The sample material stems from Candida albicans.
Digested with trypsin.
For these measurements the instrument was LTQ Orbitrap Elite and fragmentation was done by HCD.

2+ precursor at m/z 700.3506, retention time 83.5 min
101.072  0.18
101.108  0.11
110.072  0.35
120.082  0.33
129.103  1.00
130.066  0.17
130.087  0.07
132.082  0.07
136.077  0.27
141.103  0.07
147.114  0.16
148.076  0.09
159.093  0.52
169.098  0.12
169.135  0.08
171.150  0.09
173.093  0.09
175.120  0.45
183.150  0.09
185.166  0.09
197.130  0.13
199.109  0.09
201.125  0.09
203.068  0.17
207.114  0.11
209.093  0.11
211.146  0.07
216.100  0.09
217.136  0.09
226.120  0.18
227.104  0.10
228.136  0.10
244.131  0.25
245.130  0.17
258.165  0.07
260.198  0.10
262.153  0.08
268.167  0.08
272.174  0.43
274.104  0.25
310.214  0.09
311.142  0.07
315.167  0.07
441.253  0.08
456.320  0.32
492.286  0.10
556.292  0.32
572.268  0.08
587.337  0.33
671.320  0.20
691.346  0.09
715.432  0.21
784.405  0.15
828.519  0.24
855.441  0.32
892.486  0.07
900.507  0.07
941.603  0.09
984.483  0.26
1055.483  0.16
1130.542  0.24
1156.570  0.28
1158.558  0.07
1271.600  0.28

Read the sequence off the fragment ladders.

With a charge of 2+, the precursor at m/z 700.3506 amounts to 1398.687 Da as a neutral molecule.

y ions read from the C-terminal end; the starting point is water plus a proton (19.018):
y1 175.120: +156.102 = R
y2 262.153: +87.033 = S
y4 556.292: +294.139 = possibly F + F
y5 671.320: +115.028 = D
y6 784.405: +113.085 = L/I
y7 855.441: +71.036 = A
y8 984.483: +129.042 = E
y10 1156.570: +172.087 = a gap that could be A + T
y11 1271.600: +115.030 = D
Delta (MH+ - last y): 128.09 = K

What the steps support is KD<172.087>EALD<294.139>SR; they leave the rest open. L = Leu or Ile.

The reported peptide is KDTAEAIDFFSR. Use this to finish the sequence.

Gap 172.087 -> TA (172.085)
Gap 294.139 -> FF (294.137)
Its calculated mass is 1398.678 Da, and the precursor gives 1398.687.

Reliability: near certain
Fragment matches: 101.11 a1+ | 120.08 Imm-F | 175.12 y1+ | 226.12 b2-H2O+ | 227.10 b2-NH3+ | 244.13 b2+ | 262.15 y2+ | 556.29 y4+ | 671.32 y5+ | 691.35 parent-H2O++ | 784.41 y6+ | 855.44 y7+ | 984.48 y8+ | 1156.57 y10+ | 1271.60 y11+
Likely interfering peptide: SDAANLLKPMLAR/2 at m/z 700.40, with 203.07 b2+ | 274.10 b3+ | 572.27 b6+ | 587.34 y5+ | 715.43 y6+ | 828.52 y7+ | 941.60 y8+